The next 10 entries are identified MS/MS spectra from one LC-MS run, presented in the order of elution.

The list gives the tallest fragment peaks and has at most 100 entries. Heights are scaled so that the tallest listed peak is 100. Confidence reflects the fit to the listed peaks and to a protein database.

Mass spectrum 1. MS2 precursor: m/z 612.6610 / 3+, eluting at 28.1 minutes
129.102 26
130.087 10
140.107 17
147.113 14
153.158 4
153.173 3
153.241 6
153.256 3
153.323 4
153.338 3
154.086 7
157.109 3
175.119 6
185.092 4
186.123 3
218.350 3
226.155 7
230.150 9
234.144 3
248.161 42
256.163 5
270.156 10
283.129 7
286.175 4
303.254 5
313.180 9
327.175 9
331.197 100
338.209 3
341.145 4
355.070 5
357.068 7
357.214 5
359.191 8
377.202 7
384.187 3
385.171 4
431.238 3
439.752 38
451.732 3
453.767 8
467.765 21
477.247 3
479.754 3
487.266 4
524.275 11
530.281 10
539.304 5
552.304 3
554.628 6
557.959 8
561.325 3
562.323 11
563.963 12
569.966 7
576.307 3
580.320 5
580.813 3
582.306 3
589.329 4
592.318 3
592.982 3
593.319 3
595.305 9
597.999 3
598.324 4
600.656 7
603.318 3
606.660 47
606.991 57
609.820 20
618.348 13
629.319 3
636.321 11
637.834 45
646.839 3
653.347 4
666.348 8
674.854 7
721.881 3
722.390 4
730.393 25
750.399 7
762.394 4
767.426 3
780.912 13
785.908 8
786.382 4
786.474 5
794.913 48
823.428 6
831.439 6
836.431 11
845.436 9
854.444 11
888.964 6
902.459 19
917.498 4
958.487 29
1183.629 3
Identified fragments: 147.113: y1; 248.161: y2; 377.202: y3; 562.323: y5; 902.459: y8; 451.732: y8++; 1183.629: y10; 592.318: y10++; 762.394: y13++; 157.109: b2++; 539.304: b4; 270.156: b4++; 653.347: b5; 327.175: b5++; 750.399: b6; 467.765: b7++; 580.320: b9++; 637.834: b10++; 666.348: b11++; 730.393: b12++; 794.913: b13++; 845.436: b14++; 129.102: y1-H2O; 130.087: y1-NH3; 230.150: y2-H2O; 359.191: y3-H2O; 831.439: y14-H2O++; 636.321: b5-NH3; 917.498: b7-NH3; 629.319: b10-NH3++; 721.881: b12-NH3++; 785.908: b13-H2O++; 836.431: b14-H2O++; 606.660: prec-H2O+++; 606.991: prec-NH3+++; 186.123: internal GK; 341.145: internal PEN; 722.390: b12-NH3++ isotope
Interpretation: RRPENPK[Propionyl]PQDGKETK, high
Modified residues: propionylation on K7; Share of listed intensity explained: 50%; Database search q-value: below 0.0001; Precursor neutral mass: 1834.961 Da

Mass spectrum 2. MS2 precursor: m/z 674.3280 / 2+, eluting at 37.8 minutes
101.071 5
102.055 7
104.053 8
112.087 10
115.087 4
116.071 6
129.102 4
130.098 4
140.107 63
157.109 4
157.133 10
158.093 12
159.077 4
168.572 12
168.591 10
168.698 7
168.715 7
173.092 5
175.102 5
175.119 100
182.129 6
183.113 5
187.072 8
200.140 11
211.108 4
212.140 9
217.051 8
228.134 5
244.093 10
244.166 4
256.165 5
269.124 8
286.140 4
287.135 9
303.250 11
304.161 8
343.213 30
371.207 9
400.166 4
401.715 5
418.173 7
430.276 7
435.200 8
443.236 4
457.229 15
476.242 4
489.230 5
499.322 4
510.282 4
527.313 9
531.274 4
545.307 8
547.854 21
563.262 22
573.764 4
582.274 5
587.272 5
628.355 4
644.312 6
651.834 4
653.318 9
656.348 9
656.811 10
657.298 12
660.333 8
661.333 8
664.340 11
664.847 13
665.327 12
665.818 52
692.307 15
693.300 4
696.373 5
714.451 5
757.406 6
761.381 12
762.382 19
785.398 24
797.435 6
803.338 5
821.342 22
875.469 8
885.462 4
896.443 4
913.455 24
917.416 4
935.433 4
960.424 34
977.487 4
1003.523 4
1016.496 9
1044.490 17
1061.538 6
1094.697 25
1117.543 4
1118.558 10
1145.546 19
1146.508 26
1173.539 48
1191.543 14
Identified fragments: 175.119: y1; 304.161: y2; 435.200: y3; 563.262: y4; 692.307: y5; 821.342: y6; 489.230: y7++; 582.274: y8++; 371.207: b2; 527.313: b3; 656.348: b4; 785.398: b5; 913.455: b6; 457.229: b6++; 1044.490: b7; 1173.539: b8; 587.272: b8++; 157.109: y1-H2O; 158.093: y1-NH3; 287.135: y2-NH3; 418.173: y3-NH3; 803.338: y6-H2O; 960.424: y7-NH3; 1146.508: y8-NH3; 573.764: y8-NH3++; 510.282: b3-NH3; 896.443: b6-NH3; 157.133: a1; 343.213: a2; 499.322: a3; 628.355: a4; 885.462: a6; 1016.496: a7; 1145.546: a8; 665.327: prec-H2O++; 665.818: prec-NH3++; 101.071: imm(Q); 102.055: imm(E); 104.053: imm(M); 112.087: imm(R-NH3)
Interpretation: K[Propionyl]WREEQMER, high
Modified residues: propionylation on K1; Share of listed intensity explained: 55%; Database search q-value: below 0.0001; Precursor neutral mass: 1346.641 Da

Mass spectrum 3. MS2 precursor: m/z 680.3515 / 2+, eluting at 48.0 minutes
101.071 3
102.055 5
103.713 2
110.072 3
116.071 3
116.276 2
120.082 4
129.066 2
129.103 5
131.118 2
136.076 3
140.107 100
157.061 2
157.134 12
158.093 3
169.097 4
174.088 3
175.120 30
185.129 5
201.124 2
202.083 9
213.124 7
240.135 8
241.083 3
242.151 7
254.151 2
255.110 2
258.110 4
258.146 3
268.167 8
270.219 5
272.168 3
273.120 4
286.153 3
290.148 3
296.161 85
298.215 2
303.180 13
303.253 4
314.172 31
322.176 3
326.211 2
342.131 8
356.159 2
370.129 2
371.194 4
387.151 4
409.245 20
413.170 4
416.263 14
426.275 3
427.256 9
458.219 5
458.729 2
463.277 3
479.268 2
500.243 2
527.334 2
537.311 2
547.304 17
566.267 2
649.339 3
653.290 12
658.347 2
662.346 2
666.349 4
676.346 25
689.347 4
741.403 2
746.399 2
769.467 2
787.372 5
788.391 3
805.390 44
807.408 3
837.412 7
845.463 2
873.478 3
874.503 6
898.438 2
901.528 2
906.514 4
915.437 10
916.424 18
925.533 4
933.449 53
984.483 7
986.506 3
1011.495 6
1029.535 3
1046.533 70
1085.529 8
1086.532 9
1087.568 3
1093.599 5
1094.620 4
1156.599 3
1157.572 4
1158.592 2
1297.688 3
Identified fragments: 175.120: y1; 303.180: y2; 416.263: y3; 547.304: y4; 676.346: y5; 805.390: y6; 933.449: y7; 1046.533: y8; 314.172: b2; 427.256: b3; 158.093: y1-NH3; 286.153: y2-NH3; 787.372: y6-H2O; 915.437: y7-H2O; 916.424: y7-NH3; 458.219: y7-H2O++; 296.161: b2-H2O; 409.245: b3-H2O; 666.349: b5-H2O; 102.055: a1; 242.151: internal LQ; 258.110: internal QE; 270.219: internal K[Propionyl]L-CO; 298.215: internal K[Propionyl]L; 371.194: internal LQE; 387.151: internal QEE; 426.275: internal K[Propionyl]LQ; 101.071: imm(Q)
Interpretation: EK[Propionyl]LQEEMLQR, high
Modified residues: propionylation on K2; Share of listed intensity explained: 57%; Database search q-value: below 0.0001; Precursor neutral mass: 1358.688 Da

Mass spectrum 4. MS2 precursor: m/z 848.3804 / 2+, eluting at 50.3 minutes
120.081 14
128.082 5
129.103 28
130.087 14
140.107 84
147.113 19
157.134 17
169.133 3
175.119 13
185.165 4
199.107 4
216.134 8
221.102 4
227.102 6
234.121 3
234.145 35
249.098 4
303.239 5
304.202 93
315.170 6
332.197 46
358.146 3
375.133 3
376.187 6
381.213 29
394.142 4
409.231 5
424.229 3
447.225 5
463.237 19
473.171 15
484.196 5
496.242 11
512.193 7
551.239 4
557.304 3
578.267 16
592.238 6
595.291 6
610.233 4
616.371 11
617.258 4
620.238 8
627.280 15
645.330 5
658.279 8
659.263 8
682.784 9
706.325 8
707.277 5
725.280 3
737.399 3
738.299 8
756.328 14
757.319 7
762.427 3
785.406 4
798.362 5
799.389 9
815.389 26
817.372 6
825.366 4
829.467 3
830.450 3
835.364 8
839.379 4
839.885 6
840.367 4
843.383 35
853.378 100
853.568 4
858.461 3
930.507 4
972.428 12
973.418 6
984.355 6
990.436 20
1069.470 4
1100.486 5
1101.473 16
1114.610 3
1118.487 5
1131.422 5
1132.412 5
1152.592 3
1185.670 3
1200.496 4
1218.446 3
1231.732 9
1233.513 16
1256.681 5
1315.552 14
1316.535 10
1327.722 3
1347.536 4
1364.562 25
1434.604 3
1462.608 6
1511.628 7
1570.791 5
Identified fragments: 147.113: y1; 234.145: y2; 381.213: y3; 496.242: y4; 627.280: y5; 756.328: y6; 853.378: y7; 990.436: y8; 1118.487: y9; 1233.513: y10; 617.258: y10++; 1364.562: y11; 682.784: y11++; 1511.628: y12; 332.197: b2; 463.237: b3; 578.267: b4; 706.325: b5; 843.383: b6; 1069.470: b8; 1315.552: b10; 658.279: b10++; 1462.608: b11; 129.103: y1-H2O; 130.087: y1-NH3; 216.134: y2-H2O; 835.364: y7-H2O; 972.428: y8-H2O; 973.418: y8-NH3; 1100.486: y9-H2O; 1101.473: y9-NH3; 551.239: y9-NH3++; 1347.536: y11-NH3; 315.170: b2-NH3; 825.366: b6-H2O; 157.134: a1; 304.202: a2; 815.389: a6; 839.379: prec-H2O++; 199.107: internal PE-CO; 227.102: internal PE; 358.146: internal PEM; 375.133: internal MDQ; 394.142: internal FMD; 473.171: internal PEMD; 512.193: internal MDQH; 620.238: internal PEMDF; 120.081: imm(F); 839.885: prec-H2O++ isotope
Interpretation: K[Propionyl]FMDQHPEMDFSK, high
Modified residues: propionylation on K1; Share of listed intensity explained: 70%; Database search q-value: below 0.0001; Precursor neutral mass: 1694.746 Da

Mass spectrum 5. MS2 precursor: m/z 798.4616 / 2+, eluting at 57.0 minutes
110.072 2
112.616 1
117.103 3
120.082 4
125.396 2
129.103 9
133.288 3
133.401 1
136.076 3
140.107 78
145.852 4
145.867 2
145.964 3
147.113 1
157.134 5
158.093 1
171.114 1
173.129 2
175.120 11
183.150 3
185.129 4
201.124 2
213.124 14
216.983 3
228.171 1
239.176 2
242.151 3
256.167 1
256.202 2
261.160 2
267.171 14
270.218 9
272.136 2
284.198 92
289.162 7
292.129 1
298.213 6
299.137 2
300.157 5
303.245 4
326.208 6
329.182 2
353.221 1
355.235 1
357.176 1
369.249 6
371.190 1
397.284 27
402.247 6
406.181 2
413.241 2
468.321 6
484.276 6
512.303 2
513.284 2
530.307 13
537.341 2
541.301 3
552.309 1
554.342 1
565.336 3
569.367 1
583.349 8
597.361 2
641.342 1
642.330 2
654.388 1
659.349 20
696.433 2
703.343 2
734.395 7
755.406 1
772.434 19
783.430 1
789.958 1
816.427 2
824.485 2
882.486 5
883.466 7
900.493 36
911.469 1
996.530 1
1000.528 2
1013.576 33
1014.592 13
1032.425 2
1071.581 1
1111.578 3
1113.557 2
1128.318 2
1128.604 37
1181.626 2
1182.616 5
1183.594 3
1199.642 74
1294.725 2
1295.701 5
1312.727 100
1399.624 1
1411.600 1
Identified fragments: 175.120: y1; 289.162: y2; 402.247: y3; 530.307: y4; 659.349: y5; 772.434: y6; 900.493: y7; 1013.576: y8; 1128.604: y9; 1199.642: y10; 1312.727: y11; 284.198: b2; 397.284: b3; 468.321: b4; 583.349: b5; 696.433: b6; 824.485: b7; 654.388: b11++; 158.093: y1-NH3; 272.136: y2-NH3; 513.284: y4-NH3; 641.342: y5-H2O; 755.406: y6-NH3; 882.486: y7-H2O; 883.466: y7-NH3; 1111.578: y9-NH3; 1181.626: y10-H2O; 1182.616: y10-NH3; 1294.725: y11-H2O; 1295.701: y11-NH3; 267.171: b2-NH3; 565.336: b5-H2O; 256.202: a2; 157.134: internal LA-CO; 185.129: internal LA; 242.151: internal IQ; 270.218: internal K[Propionyl]L-CO; 298.213: internal K[Propionyl]L; 300.157: internal LAD; 355.235: internal IQI; 357.176: internal DIQ; 369.249: internal K[Propionyl]LA; 413.241: internal LADI; 484.276: internal K[Propionyl]LAD
Interpretation: VK[Propionyl]LADIQIEQLNR, high
Modified residues: propionylation on K2; Share of listed intensity explained: 73%; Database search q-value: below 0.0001; Precursor neutral mass: 1594.909 Da

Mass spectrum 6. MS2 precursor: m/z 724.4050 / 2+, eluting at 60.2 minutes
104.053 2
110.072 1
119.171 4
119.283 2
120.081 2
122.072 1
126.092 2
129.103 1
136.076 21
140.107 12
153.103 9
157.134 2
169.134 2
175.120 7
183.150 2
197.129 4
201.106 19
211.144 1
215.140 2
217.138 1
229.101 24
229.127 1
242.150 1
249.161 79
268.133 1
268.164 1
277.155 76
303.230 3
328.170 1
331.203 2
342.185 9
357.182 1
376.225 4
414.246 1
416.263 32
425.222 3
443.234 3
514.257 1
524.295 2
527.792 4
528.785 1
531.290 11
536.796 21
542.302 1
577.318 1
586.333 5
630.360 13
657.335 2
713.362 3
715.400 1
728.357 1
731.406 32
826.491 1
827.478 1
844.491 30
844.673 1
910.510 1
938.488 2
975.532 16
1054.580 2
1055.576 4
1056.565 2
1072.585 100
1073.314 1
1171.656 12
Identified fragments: 175.120: y1; 416.263: y3; 531.290: y4; 630.360: y5; 731.406: y6; 844.491: y7; 975.532: y8; 1072.585: y9; 536.796: y9++; 1171.656: y10; 586.333: y10++; 277.155: b2; 376.225: b3; 1054.580: y9-H2O; 527.792: y9-H2O++; 249.161: a2; 715.400: prec-H2O++; 169.134: internal VP-CO; 197.129: internal VP; 201.106: internal PM-CO; 215.140: internal LT; 229.101: internal PM; 242.150: internal GK[Propionyl]; 328.170: internal VPM; 342.185: internal PML; 443.234: internal PMLT; 542.302: internal PMLTV; 104.053: imm(M); 136.076: imm(Y)
Interpretation: YIVPMLTVDGK[Propionyl]R, high
Modified residues: propionylation on K11; Share of listed intensity explained: 87%; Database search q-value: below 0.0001; Precursor neutral mass: 1446.795 Da

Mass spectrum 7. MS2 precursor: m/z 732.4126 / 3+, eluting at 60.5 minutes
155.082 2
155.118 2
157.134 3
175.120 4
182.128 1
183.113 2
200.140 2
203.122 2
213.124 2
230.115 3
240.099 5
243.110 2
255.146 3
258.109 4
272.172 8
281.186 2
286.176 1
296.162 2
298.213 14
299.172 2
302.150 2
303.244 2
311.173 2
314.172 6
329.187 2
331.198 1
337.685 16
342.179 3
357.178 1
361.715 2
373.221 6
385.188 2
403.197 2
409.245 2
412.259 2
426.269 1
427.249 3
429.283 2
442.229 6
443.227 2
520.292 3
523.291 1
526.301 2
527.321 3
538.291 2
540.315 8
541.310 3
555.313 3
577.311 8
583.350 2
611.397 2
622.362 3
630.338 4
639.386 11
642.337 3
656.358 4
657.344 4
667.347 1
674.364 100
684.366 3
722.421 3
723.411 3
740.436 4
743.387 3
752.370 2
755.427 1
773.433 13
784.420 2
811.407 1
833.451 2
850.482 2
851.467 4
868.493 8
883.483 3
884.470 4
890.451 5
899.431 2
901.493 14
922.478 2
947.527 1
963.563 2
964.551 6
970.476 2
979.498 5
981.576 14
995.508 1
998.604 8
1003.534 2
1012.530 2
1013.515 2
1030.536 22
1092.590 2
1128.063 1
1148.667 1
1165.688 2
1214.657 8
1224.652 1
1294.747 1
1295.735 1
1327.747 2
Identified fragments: 175.120: y1; 272.172: y2; 373.221: y3; 520.292: y4; 577.311: y5; 674.364: y6; 337.685: y6++; 773.433: y7; 901.493: y8; 1030.536: y9; 1214.657: y10; 1327.747: y11; 298.213: b2; 412.259: b3; 540.315: b4; 639.386: b5; 740.436: b6; 868.493: b7; 981.576: b8; 1165.688: b9; 583.350: b9++; 1294.747: b10; 255.146: y2-NH3; 656.358: y6-H2O; 657.344: y6-NH3; 755.427: y7-H2O; 883.483: y8-H2O; 884.470: y8-NH3; 1012.530: y9-H2O; 1013.515: y9-NH3; 281.186: b2-NH3; 523.291: b4-NH3; 622.362: b5-NH3; 722.421: b6-H2O; 723.411: b6-NH3; 361.715: b6-H2O++; 850.482: b7-H2O; 851.467: b7-NH3; 963.563: b8-H2O; 964.551: b8-NH3; 1148.667: b9-NH3; 155.082: internal PG; 230.115: internal TQ; 240.099: internal EQ-H2O; 243.110: internal NQ; 258.109: internal EQ; 286.176: internal K[Propionyl]E-CO; 296.162: internal K[Propionyl]E-H2O; 299.172: internal K[Propionyl]N; 302.150: internal PGF; 314.172: internal K[Propionyl]E; 342.179: internal NQV; 357.178: internal EQV; 403.197: internal PGFT; 442.229: internal K[Propionyl]EQ; 443.227: internal NQVT; 526.301: internal K[Propionyl]NQV; 527.321: internal TQLK[Propionyl]; 555.313: internal QLK[Propionyl]E
Interpretation: LK[Propionyl]NQVTQLK[Propionyl]EQVPGFTPR, high
Modified residues: propionylation on K2 and propionylation on K9; Share of listed intensity explained: 80%; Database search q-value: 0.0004; Precursor neutral mass: 2194.216 Da

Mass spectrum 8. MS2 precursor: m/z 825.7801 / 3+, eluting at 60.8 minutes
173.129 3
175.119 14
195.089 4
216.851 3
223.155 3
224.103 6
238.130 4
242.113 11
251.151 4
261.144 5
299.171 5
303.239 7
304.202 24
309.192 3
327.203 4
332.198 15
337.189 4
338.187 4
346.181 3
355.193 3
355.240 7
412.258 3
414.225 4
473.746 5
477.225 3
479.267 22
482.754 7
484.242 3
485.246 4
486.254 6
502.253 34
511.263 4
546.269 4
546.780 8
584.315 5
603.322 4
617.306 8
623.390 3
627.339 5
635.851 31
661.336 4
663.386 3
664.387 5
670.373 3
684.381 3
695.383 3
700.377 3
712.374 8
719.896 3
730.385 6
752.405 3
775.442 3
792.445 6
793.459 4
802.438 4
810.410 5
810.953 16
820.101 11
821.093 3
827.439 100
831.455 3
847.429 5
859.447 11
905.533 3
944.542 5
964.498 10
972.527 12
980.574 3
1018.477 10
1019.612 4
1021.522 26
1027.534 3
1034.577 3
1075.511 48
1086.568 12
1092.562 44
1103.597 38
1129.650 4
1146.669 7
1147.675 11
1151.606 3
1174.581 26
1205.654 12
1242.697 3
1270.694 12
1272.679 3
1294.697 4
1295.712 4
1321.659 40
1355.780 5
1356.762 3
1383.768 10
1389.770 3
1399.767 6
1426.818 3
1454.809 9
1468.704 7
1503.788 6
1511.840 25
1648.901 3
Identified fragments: 175.119: y1; 546.269: y4; 617.306: y5; 730.385: y6; 827.439: y7; 414.225: y7++; 964.498: y8; 482.754: y8++; 1021.522: y9; 511.263: y9++; 1092.562: y10; 546.780: y10++; 1205.654: y11; 603.322: y11++; 1389.770: y12; 695.383: y12++; 1503.788: y13; 752.405: y13++; 584.315: b5; 712.374: b6; 859.447: b7; 972.527: b8; 1086.568: b9; 1270.694: b10; 635.851: b10++; 1383.768: b11; 1454.809: b12; 1511.840: b13; 1648.901: b14; 810.410: y7-NH3; 473.746: y8-H2O++; 502.253: y9-H2O++; 1075.511: y10-NH3; 1151.606: y20-NH3++; 627.339: b10-NH3++; 684.381: a6; 831.455: a7; 1242.697: a10; 1355.780: a11; 1426.818: a12; 820.101: prec-NH3+++; 195.089: internal GH; 299.171: internal NK[Propionyl]; 412.258: internal INK[Propionyl]
Interpretation: RQGLEQFINK[Propionyl]IAGHPLAQNER, high
Modified residues: propionylation on K10; Share of listed intensity explained: 58%; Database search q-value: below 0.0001; Precursor neutral mass: 2474.318 Da

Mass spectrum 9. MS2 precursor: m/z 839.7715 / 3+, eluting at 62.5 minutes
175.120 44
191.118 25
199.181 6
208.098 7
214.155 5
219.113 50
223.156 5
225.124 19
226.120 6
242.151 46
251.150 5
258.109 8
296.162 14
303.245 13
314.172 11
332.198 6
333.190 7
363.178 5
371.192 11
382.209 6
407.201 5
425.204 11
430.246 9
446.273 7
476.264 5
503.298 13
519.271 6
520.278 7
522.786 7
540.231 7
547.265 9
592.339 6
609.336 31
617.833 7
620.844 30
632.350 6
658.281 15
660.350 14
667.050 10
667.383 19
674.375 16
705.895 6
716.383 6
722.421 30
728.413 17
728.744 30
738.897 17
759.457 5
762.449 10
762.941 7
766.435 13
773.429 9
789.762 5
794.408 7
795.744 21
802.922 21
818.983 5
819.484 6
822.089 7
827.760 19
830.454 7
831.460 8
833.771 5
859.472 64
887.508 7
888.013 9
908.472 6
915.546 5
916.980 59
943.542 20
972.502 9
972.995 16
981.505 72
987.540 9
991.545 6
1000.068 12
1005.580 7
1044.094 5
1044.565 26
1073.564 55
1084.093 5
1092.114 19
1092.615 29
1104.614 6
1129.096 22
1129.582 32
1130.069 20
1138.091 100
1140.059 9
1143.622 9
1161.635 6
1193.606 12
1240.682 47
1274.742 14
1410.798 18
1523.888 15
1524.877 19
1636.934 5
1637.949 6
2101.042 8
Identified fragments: 175.120: y1; 333.190: y5++; 1005.580: y8; 503.298: y8++; 617.833: y10++; 674.375: y11++; 738.897: y12++; 802.922: y13++; 859.472: y14++; 916.980: y15++; 981.505: y16++; 1073.564: y17++; 1138.091: y18++; 242.151: b2; 371.192: b3; 794.408: y13-NH3++; 908.472: y15-NH3++; 972.502: y16-H2O++; 972.995: y16-NH3++; 1129.582: y18-NH3++; 1193.606: y19-NH3++; 225.124: b2-NH3; 214.155: a2; 833.771: prec-NH3+++; 258.109: internal QE; 296.162: internal EK[Propionyl]-H2O; 314.172: internal EK[Propionyl]
Interpretation: LQEK[Propionyl]EDLQELNDRLAVYIDR via the M+1 peak, high
Modified residues: propionylation on K4; Share of listed intensity explained: 43%; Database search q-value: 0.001; Precursor neutral mass: 2516.293 Da (M+1 peak)

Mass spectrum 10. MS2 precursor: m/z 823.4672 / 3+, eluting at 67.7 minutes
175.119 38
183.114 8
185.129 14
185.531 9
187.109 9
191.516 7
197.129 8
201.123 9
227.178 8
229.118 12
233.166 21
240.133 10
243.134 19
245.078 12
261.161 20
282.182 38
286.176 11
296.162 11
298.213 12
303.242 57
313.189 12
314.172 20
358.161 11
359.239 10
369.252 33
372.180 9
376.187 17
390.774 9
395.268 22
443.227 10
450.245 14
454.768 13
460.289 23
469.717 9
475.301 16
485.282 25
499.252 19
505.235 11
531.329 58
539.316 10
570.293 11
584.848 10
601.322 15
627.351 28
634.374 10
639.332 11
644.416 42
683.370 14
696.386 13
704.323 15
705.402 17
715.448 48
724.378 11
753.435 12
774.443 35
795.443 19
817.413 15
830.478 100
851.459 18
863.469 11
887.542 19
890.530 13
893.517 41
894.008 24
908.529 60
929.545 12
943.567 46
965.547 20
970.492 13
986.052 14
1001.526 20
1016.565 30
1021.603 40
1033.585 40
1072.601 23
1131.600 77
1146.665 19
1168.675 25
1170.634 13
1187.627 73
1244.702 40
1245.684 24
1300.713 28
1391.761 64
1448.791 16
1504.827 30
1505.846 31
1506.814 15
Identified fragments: 175.119: y1; 359.239: y2; 460.289: y3; 531.329: y4; 644.416: y5; 715.448: y6; 830.478: y7; 943.567: y8; 1072.601: y9; 1187.627: y10; 1300.713: y11; 185.129: b2; 627.351: b6; 314.172: b6++; 795.443: b8; 908.529: b9; 454.768: b9++; 1021.603: b10; 1168.675: b11; 584.848: b11++; 240.133: internal APA; 282.182: internal PAI; 286.176: internal IAT; 298.213: internal AII; 358.161: internal IDE; 376.187: internal FID; 395.268: internal PAII; 443.227: internal AKEN; 505.235: internal FIDE
Interpretation: LAKENAPAIIFIDEIDAIATK[Propionyl]R, high
Modified residues: propionylation on K21; Share of listed intensity explained: 43%; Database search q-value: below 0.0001; Precursor neutral mass: 2467.380 Da

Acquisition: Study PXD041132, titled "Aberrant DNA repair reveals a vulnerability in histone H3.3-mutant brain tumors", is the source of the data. Origin (species): Homo sapiens. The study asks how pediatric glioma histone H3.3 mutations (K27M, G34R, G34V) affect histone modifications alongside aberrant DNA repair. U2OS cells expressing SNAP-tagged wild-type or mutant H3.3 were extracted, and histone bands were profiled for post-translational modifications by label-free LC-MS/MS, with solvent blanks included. Experimental condition: strain: U2OS; material: cells (histone gel bands from total extract). Protein digestion was performed with trypsin. Recorded with HCD fragmentation (instrument: Q Exactive HF).